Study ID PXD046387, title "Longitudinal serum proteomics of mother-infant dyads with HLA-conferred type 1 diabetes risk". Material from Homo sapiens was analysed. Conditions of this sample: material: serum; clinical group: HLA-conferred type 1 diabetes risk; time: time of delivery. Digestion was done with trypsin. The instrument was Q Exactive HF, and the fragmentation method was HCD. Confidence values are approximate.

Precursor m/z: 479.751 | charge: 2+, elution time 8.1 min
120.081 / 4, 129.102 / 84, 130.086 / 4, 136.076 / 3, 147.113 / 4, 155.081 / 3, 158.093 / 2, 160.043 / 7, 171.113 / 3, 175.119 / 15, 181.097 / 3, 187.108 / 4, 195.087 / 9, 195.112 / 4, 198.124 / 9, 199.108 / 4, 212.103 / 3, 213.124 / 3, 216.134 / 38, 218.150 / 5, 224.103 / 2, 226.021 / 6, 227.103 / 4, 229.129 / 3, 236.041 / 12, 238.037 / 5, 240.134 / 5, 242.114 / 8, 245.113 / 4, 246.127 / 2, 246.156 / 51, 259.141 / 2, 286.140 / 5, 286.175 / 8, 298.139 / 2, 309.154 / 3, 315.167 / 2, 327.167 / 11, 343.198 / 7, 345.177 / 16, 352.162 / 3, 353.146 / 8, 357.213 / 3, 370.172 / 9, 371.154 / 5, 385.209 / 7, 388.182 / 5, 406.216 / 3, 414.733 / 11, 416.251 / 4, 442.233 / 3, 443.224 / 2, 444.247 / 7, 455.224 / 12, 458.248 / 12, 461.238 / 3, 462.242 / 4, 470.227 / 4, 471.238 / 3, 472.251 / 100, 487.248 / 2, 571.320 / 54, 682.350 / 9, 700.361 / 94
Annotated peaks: {"158.093": "y1-NH3", "175.119": "y1", "199.108": "int. PE-CO", "227.103": "int. PE", "229.129": "y2-NH3", "242.114": "b2-NH3", "246.156": "y2", "259.141": "b2", "298.139": "int. PEA", "357.213": "int. KEV", "370.172": "b3-H2O", "371.154": "b3-NH3", "388.182": "b3", "406.216": "y7-NH3++", "414.733": "y7++", "455.224": "y4-NH3", "470.227": "b4-NH3", "471.238": "p-NH3++", "472.251": "y4", "487.248": "b4", "571.320": "y5", "682.350": "y6-H2O", "700.361": "y6"}
Candidates:
#1 (+43.01)-SKEVPEAR | 85%
Mods: carbamylation on the N-terminus | Chemical formula: C39H67N13O15 | Share of listed intensity explained: 55% | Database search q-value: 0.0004 | From protein: Apolipoprotein B-100 (APOB, P04114) | Protein positions: 767-774 | Measured neutral mass: 957.487 Da | Stretches of unproven order: P5-E6